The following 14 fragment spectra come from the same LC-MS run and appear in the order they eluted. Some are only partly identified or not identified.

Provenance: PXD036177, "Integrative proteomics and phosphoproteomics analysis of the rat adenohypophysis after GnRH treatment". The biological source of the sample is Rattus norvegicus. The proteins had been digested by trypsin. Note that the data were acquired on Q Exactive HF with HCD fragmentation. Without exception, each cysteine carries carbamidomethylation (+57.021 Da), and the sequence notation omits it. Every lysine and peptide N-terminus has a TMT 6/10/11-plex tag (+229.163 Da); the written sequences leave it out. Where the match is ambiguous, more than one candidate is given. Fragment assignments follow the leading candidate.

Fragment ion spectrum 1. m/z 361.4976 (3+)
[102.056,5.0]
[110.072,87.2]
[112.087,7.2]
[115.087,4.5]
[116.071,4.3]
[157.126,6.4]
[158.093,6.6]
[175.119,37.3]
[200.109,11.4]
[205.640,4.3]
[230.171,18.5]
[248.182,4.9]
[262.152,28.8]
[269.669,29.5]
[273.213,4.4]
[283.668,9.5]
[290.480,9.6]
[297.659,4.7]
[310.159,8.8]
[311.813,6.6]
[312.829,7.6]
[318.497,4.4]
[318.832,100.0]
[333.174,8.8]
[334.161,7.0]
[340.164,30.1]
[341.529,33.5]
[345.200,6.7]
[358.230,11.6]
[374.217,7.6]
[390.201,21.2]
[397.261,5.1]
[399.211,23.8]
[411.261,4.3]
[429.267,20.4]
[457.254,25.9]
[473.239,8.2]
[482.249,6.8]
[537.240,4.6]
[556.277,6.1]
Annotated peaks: no ion series assigned
Candidates: unidentified

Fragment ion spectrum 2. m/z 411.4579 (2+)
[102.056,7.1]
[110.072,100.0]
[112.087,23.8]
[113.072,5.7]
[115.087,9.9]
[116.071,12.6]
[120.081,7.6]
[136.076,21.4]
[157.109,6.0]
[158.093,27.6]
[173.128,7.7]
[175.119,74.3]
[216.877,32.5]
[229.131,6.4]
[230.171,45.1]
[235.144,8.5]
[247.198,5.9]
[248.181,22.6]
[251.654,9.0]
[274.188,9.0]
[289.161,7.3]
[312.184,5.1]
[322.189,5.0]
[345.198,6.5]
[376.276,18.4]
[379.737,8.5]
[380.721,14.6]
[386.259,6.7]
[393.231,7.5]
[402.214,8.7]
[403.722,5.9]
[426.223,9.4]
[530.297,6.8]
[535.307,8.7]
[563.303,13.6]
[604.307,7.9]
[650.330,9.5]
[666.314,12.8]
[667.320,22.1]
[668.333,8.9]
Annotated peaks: no ion series assigned
Candidates: no confident match

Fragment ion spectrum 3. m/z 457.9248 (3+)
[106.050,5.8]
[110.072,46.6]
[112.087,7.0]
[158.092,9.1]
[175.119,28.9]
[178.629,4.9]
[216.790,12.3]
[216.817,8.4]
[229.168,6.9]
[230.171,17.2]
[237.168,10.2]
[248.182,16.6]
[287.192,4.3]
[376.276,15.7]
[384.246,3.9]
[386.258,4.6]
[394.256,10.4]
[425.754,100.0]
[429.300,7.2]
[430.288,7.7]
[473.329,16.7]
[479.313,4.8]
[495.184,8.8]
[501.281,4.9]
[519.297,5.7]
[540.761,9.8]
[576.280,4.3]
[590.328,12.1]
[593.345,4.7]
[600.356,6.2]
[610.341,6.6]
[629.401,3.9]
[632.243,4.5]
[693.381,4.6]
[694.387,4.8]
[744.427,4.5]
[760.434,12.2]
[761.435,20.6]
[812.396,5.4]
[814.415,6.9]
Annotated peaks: 376.276 y1 +K | 473.329 y2 +P | 237.168 y2++ | 287.192 b1 +G | 384.246 b2 +P | 610.341 b4 +PE | 812.396 b6 +SD | 230.171 whole tag
Candidates:
#1 GPPESDSPK	0.90
Mods: only the fixed ones
Elemental formula: C54[13C]8H100N12[15N]2O20
Explained intensity: 17%
Cleavages seen: 6 of 8
Protein match: Ankyrin 1 (Ank1, A0A8I5ZJ94)
Order taken from the database: P3-E4, S5-D6

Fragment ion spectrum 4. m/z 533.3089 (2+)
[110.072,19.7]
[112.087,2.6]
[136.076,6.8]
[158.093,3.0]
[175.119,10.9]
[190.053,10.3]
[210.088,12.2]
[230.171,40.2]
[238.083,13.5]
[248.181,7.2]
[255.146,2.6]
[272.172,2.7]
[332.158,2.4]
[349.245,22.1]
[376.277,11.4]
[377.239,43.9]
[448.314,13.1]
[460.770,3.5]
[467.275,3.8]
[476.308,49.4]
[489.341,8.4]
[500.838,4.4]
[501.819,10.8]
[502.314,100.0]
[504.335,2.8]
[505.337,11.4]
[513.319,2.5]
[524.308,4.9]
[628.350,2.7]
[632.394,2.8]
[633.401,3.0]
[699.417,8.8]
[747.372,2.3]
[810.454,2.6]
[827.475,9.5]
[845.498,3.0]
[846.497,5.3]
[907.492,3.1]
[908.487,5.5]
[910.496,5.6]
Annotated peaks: 175.119 y1 +R | 158.093 y1-NH3 | 332.158 y3-NH3 | 699.417 b5-H2O | 524.308 prec-H2O++ | 112.087 Imm-R-NH3 | 230.171 whole tag
Candidates:
#1 SVTSLSSR	0.50

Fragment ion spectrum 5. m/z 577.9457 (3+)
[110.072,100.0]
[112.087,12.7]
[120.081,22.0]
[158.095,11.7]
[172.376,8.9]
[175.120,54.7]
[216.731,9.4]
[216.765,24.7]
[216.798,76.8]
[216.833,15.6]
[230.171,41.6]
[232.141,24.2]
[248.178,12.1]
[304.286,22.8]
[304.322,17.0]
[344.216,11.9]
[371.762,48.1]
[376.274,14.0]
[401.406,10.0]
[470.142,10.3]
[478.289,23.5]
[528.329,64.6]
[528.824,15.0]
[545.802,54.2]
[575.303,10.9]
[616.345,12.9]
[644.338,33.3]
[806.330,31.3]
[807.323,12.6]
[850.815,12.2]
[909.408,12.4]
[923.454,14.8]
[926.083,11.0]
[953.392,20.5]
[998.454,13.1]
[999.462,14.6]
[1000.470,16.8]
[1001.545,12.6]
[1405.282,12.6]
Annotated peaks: no ion series assigned
Candidates: unassigned

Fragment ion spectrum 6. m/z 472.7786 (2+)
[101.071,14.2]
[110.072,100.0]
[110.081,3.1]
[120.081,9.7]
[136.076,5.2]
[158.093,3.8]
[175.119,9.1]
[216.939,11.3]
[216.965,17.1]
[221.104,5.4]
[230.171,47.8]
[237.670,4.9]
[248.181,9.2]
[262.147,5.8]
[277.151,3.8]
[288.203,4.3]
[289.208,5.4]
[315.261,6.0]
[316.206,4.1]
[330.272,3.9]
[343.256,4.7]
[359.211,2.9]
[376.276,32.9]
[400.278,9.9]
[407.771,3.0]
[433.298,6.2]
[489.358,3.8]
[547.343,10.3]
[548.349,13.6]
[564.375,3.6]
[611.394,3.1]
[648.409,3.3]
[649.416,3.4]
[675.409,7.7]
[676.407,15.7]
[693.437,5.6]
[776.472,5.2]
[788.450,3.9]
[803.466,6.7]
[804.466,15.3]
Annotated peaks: no ion series assigned
Candidates: no peptide assigned

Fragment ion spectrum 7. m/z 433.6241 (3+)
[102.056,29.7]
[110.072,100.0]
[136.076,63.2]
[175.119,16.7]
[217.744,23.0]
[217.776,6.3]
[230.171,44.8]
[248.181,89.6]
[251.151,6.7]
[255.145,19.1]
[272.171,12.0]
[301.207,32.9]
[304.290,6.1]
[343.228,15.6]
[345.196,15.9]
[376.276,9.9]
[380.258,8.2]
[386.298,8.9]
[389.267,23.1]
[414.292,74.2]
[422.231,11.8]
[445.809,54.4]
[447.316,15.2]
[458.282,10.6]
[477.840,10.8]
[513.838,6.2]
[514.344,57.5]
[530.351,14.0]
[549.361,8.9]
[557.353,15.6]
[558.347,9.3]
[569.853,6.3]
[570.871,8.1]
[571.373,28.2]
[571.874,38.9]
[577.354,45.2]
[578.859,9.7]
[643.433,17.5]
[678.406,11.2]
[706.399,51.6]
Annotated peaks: 175.119 y1 +R | 272.171 y2 +P | 477.840 y6++ | 345.196 b1 +D | 458.282 b2 +L | 557.353 b3 +V | 514.344 b5++ +LK | 255.145 y2-NH3 | 230.171 whole tag
Candidates:
#1 DLVLKPR	0.98
Mods: only the fixed ones
Elemental formula: C54[13C]8H109N13[15N]2O14
Explained intensity: 20%
Cleavages seen: 5 of 6
Order taken from the database: L4-K5

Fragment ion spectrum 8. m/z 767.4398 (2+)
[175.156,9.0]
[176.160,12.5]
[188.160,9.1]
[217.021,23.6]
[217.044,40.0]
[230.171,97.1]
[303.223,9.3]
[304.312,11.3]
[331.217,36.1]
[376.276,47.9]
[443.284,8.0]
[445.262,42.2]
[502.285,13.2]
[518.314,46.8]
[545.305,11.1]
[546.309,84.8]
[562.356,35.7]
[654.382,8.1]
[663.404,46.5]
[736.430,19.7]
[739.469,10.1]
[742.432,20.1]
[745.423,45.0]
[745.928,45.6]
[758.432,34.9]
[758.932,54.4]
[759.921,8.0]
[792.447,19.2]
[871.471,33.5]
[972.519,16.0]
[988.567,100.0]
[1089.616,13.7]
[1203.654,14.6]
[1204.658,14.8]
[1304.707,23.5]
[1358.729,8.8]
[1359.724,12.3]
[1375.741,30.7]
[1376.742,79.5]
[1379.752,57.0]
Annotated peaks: 376.276 y1 +K | 562.356 y2 +W | 663.404 y3 +T | 792.447 y4 +E | 988.567 y6 +PV | 1089.616 y7 +T | 545.305 y7++ | 1203.654 y8 +N | 331.217 b1 +T | 445.262 b2 +N | 546.309 b3 +T | 742.432 b5 +PV | 871.471 b6 +E | 972.519 b7 +T | 303.223 a1 | 518.314 a3 | 758.432 prec-H2O++ | 758.932 prec-NH3++ | 230.171 whole tag | 1204.658 y8 isotope
Candidates:
#1 TNTPVETWK	0.99
Mods: only the fixed ones
Elemental formula: C64[13C]8H114N14[15N]2O20
Explained intensity: 62%
Cleavages seen: 7 of 8
Protein match: Endosome-lysosome associated apoptosis and autophagy regulator 1 (Elapor1, F1MAB2)
Order taken from the database: P4-V5

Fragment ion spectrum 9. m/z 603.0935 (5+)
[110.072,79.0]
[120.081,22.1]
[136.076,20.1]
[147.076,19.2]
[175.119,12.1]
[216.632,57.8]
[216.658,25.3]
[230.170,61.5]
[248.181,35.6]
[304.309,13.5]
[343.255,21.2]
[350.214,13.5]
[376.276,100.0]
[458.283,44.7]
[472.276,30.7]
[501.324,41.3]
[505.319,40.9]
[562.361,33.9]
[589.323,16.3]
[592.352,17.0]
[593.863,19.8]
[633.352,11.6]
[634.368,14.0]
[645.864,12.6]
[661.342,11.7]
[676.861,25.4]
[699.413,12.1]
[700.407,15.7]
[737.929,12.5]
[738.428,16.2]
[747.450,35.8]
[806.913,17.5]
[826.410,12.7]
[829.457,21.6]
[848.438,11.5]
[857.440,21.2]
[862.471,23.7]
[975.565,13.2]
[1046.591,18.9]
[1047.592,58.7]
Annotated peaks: no ion series assigned
Candidates: unknown

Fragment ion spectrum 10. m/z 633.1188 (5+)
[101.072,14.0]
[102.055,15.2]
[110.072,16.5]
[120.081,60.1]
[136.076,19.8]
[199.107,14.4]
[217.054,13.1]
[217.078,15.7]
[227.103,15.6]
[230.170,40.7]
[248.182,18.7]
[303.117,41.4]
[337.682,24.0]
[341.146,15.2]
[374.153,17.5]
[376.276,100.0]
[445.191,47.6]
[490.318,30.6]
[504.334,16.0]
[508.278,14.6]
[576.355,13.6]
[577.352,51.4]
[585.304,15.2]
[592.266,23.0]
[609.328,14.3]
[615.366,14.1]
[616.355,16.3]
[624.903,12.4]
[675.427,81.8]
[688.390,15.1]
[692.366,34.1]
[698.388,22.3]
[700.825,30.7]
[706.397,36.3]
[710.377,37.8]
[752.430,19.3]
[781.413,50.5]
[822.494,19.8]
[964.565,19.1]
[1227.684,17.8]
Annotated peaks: 376.276 y1 +K | 490.318 y2 +N | 577.352 y3 +S | 706.397 y4 +E | 508.278 b2 +MF | 609.328 b3 +T | 710.377 b4 +T | 781.413 b5 +A | 688.390 y4-H2O | 692.366 b4-H2O | 199.107 int. PE-CO | 227.103 int. PE | 341.146 int. PEN | 101.072 Imm-Q | 102.055 Imm-E | 120.081 Imm-F | 230.170 whole tag
Candidates:
#1 MFTTAPENVDKEDEDFQESNK	0.90
Mods: only the fixed ones
Elemental formula: C128[13C]12H216N29[15N]3O48S
Explained intensity: 51%
Cleavages seen: 8 of 20
Protein match: Ceruloplasmin (Cp, P13635)
Order taken from the database: M1-F2, P6-Q17

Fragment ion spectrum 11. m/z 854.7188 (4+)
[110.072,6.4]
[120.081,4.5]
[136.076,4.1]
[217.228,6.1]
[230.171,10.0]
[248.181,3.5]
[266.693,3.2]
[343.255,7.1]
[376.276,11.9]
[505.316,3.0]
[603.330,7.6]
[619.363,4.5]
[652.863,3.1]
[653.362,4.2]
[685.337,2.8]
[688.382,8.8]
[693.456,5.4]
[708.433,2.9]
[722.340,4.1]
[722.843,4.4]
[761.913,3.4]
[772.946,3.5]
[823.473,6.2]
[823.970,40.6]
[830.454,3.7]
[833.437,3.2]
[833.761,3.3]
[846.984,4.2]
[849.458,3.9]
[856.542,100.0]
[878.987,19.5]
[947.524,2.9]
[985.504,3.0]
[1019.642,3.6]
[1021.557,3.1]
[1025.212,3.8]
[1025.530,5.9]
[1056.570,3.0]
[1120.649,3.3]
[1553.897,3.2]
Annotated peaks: 266.693 y2++ +KR | 708.433 y11++ | 772.946 y12++ +E | 947.524 y15++ +HPD | 1056.570 y17++ +AF | 1025.212 y27+++ | 343.255 b1 +L | 603.330 b10++ | 652.863 b11++ +V | 688.382 b12++ +A | 761.913 b13++ +F | 830.454 b14++ +H | 878.987 b15++ +P | 110.072 Imm-H | 120.081 Imm-F | 230.171 whole tag | 653.362 b11++ isotope
Candidates:
#1 LPGHAGSINEVAFHPDEPIILSASSDKR	0.90
Mods: only the fixed ones
Elemental formula: C146[13C]8H245N39[15N]2O46
Explained intensity: 30%
Cleavages seen: 10 of 27
Order taken from the database: P2-E10, P18-D26, K27-R28

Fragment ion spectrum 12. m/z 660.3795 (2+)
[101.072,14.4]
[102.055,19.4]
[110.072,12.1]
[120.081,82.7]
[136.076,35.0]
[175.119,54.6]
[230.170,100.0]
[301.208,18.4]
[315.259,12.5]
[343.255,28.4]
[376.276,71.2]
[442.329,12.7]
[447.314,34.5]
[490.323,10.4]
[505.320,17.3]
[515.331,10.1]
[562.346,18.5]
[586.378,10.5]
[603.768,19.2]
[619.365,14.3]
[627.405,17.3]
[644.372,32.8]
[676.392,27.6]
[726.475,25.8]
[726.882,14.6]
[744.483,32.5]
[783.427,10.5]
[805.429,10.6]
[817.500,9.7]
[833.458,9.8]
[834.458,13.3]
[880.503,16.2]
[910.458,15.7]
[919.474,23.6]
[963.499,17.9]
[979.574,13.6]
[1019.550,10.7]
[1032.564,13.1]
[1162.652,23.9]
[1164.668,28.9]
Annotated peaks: 175.119 y1 +R | 515.331 y4 +NLL | 644.372 y5 +E | 1019.550 y8 +FLD | 301.208 b1 +A | 676.392 b4 +FLD | 805.429 b5 +E | 919.474 b6 +N | 1032.564 b7 +L | 102.055 Imm-E | 120.081 Imm-F | 230.170 whole tag
Candidates:
#1 AFLDENLLR	0.85
Mods: only the fixed ones
Elemental formula: C57[13C]4H99N14[15N]O17
Explained intensity: 42%
Cleavages seen: 6 of 8
Protein match: Diacylglycerol kinase (Dgkk, F1LZW2)
Order taken from the database: F2-D4
Further peaks fit a co-eluting peptide: FLESQEFQPSIAK (3+), giving 376.276 y1 | 447.314 y2 | 490.323 b2 | 619.365 b3 | 744.483 y5 | 834.458 b5 | 963.499 b6

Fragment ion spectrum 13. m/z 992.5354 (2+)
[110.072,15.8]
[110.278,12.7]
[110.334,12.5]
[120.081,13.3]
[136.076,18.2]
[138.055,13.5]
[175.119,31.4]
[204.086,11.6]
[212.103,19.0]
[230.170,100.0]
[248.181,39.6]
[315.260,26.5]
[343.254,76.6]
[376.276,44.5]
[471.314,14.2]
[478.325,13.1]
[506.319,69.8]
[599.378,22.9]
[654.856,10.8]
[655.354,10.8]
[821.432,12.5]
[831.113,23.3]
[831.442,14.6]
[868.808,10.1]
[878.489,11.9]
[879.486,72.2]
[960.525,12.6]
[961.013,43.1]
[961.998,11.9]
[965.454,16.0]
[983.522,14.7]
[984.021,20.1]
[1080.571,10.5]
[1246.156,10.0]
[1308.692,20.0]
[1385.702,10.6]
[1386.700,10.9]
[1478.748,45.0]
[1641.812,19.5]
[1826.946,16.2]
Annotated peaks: 175.119 y1 +R | 1080.571 y9 | 1478.748 y13 | 1641.812 y14 +Y | 343.254 b1 +L | 506.319 b2 +Y | 315.260 a1 | 478.325 a2 | 983.522 prec-H2O++ | 984.021 prec-NH3++ | 136.076 Imm-Y | 230.170 whole tag
Candidates:
#1 LYPATEYEISLNSVR	0.75

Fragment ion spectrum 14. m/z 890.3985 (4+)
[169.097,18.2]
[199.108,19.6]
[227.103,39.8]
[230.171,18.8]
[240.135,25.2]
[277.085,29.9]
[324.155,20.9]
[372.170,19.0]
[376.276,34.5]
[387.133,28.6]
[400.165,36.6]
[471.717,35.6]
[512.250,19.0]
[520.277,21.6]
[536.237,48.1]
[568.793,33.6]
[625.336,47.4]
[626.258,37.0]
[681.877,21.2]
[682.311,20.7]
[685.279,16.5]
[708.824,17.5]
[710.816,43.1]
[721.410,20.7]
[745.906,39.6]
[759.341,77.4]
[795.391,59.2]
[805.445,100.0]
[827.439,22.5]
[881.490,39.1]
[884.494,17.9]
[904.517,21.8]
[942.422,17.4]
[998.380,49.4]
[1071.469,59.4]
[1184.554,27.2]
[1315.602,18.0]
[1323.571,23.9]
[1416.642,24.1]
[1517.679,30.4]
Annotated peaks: 685.279 y6 | 1323.571 y12 | 710.816 y13++ +P | 1517.679 y14 +P | 759.341 y14++ | 682.311 b3 +CEY | 795.391 b4 +L | 942.422 b5 +M[Oxidation] | 1071.469 b6 +E | 1184.554 b7 +L | 1315.602 b8 +M | 1416.642 b9 +T | 240.135 int. PAA | 324.155 int. PEP | 387.133 int. CPE | 400.165 int. PAAC | 520.277 int. PPPEV | 626.258 int. PAACPE | 230.171 whole tag
Candidates:
#1 CEYLM[Oxidation]ELMTPAACPEPPPEVPTDGDHDEL	0.90
Mods: oxidation on M5
Elemental formula: C149[13C]4H233N34[15N]O54S4
Explained intensity: 47%
Cleavages seen: 11 of 28
Protein match: Glucosidase 2 subunit beta (Prkcsh, F7EM53)
Order taken from the database: C1-Y3, P10-E15, P18-D23, G24-L29